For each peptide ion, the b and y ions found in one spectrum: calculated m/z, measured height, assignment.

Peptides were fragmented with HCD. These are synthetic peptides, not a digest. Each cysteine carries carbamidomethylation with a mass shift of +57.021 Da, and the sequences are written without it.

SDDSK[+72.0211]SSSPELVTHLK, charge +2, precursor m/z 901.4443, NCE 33
147.113	9	y1
203.066	22	b2
260.197	7	y2
318.093	25	b3
397.256	29	y3
405.125	15	b4
468.779	3	y8^2+
498.303	58	y4
597.372	16	y5
605.241	12	b5
692.273	5	b6
699.385	6	y12^2+
710.456	11	y6
800.415	3	y14^2+
839.499	3	y7
936.551	75	y8
1023.583	34	y9
1110.615	47	y10
1197.647	100	y11
1397.763	12	y12
1484.796	5	y13

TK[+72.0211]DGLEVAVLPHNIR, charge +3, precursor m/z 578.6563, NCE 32
175.119	15	y1
270.156	7	y4^2+
288.203	5	y2
294.155	1	b5^2+
302.171	16	b2
318.682	24	y5^2+
358.677	2	b6^2+
375.224	9	y6^2+
402.246	7	y3
408.211	8	b7^2+
417.198	7	b3
424.759	1	y7^2+
443.729	6	b8^2+
460.277	2	y8^2+
539.305	9	y4
549.806	1	b10^2+
587.304	6	b5
630.875	1	y11^2+
636.358	100	y5
659.385	2	y12^2+
716.346	19	b6
716.899	5	y13^2+
749.442	19	y6
780.425	1	b14^2+
815.415	7	b7
848.510	25	y7
886.452	11	b8
919.547	22	y8
1018.616	6	y9
1147.658	2	y10
1317.764	1	y12

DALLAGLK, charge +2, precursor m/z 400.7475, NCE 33
147.113	64	y1
187.071	64	b2
260.197	19	y2
300.155	18	b3
317.218	45	y3
388.255	83	y4
413.239	3	b4
501.340	100	y5
614.424	61	y6

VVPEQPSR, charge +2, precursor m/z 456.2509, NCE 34
175.119	15	y1
199.144	12	b2
262.151	2	y2
357.182	58	y6^2+
359.204	37	y3
487.262	46	y4
616.305	43	y5
713.358	100	y6
812.426	1	y7